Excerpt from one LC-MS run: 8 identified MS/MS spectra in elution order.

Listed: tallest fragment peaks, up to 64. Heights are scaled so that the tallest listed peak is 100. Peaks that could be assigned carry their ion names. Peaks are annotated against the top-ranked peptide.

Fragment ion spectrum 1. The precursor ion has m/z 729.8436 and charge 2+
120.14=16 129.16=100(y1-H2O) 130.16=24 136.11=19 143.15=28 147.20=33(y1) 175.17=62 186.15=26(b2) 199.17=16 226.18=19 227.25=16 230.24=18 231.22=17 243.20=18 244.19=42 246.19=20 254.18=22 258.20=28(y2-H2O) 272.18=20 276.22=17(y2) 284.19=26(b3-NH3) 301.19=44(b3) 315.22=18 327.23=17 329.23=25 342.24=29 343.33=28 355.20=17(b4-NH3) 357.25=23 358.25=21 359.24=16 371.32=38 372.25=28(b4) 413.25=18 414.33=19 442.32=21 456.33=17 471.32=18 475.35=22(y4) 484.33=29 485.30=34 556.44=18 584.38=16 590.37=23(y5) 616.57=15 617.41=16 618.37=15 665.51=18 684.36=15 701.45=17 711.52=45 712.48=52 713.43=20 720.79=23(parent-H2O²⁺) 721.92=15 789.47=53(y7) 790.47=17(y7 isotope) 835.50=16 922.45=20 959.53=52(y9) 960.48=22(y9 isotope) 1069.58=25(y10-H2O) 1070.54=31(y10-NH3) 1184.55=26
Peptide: ANDAQGIAQDAQEK
Estimated confidence: 99%
Precursor error: -1.4 ppm
Cleavages seen: 9 of 13

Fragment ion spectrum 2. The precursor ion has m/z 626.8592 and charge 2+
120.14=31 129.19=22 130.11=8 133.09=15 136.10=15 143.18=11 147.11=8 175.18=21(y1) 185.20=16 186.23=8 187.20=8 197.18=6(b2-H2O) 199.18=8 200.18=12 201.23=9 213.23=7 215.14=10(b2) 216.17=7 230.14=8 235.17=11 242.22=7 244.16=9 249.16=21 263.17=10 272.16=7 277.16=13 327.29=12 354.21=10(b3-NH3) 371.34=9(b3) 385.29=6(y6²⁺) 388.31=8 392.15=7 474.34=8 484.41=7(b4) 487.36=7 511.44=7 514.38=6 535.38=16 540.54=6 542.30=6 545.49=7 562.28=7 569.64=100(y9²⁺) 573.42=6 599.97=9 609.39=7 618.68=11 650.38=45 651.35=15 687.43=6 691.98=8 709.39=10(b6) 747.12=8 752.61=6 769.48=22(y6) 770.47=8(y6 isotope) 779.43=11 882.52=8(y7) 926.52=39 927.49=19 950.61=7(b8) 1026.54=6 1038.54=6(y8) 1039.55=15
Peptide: DVRLPQQLQR
Estimated confidence: 99%
Precursor error: -0.7 ppm
Cleavages seen: 7 of 9

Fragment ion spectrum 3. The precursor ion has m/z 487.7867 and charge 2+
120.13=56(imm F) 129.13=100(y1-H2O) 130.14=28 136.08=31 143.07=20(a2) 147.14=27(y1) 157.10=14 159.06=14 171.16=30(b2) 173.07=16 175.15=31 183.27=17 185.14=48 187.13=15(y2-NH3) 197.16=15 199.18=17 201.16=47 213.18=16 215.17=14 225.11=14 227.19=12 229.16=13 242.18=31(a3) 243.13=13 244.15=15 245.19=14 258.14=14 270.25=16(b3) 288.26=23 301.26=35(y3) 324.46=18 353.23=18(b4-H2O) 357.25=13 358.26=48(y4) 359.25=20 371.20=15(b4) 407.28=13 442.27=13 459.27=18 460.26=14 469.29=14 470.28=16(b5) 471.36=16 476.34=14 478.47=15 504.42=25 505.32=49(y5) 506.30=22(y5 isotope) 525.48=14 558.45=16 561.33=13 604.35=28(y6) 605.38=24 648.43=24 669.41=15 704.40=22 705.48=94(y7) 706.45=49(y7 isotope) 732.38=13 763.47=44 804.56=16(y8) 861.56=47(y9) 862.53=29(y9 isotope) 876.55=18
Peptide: LGVTVFGPGK
Estimated confidence: 99%
Precursor error: -0.8 ppm
Cleavages seen: 8 of 9

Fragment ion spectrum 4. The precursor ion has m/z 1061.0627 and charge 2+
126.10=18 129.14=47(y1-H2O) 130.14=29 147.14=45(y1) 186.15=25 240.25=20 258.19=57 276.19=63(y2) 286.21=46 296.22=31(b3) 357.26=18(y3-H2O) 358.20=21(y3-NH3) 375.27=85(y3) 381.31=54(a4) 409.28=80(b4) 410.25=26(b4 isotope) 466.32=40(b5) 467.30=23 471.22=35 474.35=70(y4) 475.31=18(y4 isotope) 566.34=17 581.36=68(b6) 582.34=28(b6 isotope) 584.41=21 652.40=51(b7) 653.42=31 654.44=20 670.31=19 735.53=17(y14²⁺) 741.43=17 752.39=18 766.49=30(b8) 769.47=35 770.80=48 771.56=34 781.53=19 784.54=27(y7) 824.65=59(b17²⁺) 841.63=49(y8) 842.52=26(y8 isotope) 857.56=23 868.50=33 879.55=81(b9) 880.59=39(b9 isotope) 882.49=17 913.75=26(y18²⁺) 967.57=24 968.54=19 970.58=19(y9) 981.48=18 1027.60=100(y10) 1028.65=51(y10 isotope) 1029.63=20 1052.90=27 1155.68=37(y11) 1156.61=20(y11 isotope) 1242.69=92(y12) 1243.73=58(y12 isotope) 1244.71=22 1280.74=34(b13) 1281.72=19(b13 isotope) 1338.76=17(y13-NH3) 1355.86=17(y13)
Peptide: [Gln->pyro-Glu]-QALLGDANISKGEGPNVVVEK
Estimated confidence: 99%
Precursor error: -0.2 ppm
Cleavages seen: 16 of 20

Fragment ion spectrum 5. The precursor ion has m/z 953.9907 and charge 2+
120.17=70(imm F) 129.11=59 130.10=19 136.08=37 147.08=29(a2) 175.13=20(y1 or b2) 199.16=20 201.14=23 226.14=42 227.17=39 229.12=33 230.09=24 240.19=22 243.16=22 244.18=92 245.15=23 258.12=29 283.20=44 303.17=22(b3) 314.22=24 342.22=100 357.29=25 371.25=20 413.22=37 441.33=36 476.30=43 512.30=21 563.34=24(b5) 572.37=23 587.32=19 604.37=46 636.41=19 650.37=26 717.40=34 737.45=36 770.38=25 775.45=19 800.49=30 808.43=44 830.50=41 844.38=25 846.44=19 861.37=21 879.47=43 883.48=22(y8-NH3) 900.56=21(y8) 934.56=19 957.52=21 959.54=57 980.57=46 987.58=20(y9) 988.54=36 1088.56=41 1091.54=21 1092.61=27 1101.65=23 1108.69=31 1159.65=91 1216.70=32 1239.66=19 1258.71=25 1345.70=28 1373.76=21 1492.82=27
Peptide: SSQIFEDLSAEEIIAVR
Estimated confidence: 90%
Precursor error: -0.8 ppm
Cleavages seen: 4 of 16

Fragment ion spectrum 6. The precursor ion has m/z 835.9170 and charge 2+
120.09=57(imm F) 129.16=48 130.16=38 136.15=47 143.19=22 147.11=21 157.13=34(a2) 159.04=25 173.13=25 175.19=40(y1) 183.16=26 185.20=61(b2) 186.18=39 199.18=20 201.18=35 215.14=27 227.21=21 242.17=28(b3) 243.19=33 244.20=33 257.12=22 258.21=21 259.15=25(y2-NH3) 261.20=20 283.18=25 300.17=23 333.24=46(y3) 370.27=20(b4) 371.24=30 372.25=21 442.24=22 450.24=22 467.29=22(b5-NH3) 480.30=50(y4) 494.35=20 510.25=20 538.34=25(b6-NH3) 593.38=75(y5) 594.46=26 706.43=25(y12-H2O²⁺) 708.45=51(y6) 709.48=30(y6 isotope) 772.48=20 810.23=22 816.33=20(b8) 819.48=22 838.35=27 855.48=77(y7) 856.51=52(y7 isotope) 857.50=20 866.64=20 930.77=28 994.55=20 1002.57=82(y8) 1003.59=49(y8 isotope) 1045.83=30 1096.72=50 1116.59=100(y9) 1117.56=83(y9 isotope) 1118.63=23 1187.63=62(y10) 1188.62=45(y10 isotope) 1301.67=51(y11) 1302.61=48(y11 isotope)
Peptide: LAGQNANFFDLFGTR
Estimated confidence: 99%
Precursor error: -1.1 ppm
Cleavages seen: 12 of 14

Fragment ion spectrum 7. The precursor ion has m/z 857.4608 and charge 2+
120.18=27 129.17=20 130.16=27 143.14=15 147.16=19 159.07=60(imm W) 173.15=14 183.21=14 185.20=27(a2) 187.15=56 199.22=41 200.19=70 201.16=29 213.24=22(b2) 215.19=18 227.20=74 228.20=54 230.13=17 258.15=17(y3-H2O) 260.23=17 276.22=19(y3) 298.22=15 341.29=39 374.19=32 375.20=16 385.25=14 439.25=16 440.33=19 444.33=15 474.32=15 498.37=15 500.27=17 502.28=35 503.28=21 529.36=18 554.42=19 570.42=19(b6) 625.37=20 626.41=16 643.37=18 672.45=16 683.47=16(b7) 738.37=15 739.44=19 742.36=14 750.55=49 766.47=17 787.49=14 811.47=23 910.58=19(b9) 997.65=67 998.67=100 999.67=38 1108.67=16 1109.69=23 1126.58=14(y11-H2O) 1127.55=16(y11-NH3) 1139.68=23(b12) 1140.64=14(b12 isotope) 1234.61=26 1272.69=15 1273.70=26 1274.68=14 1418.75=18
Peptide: LVTGQAINIDGGWLLSG
Estimated confidence: 90%
Precursor error: -1.6 ppm
Cleavages seen: 6 of 16

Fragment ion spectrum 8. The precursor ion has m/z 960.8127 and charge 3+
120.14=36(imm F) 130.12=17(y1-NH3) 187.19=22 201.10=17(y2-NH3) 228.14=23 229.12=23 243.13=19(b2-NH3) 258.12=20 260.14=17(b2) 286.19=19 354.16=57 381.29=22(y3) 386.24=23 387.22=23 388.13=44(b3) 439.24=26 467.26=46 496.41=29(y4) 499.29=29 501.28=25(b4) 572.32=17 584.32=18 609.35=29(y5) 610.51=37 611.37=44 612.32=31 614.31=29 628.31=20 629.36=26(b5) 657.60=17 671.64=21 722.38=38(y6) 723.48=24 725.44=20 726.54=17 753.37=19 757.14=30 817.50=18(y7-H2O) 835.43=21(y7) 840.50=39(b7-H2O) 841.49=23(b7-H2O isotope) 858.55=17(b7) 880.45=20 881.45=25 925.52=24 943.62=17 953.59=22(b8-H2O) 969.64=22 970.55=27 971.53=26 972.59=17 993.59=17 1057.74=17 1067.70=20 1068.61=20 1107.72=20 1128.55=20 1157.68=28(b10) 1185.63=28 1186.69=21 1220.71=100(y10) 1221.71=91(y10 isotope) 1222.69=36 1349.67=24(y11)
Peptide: MQQLQQTIGEVQFEPC[Carbamidomethyl]QLLLDYAK
Estimated confidence: 99%
Precursor error: -1.2 ppm
Cleavages seen: 13 of 23

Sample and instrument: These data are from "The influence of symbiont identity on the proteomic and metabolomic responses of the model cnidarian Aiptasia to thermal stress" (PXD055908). This one is from Exaiptasia diaphana. The proteins were cleaved with trypsin. Acquisition details: instrument Orbitrap Fusion Lumos, fragmentation HCD. Expect fragment mass errors of up to 0.5 m/z.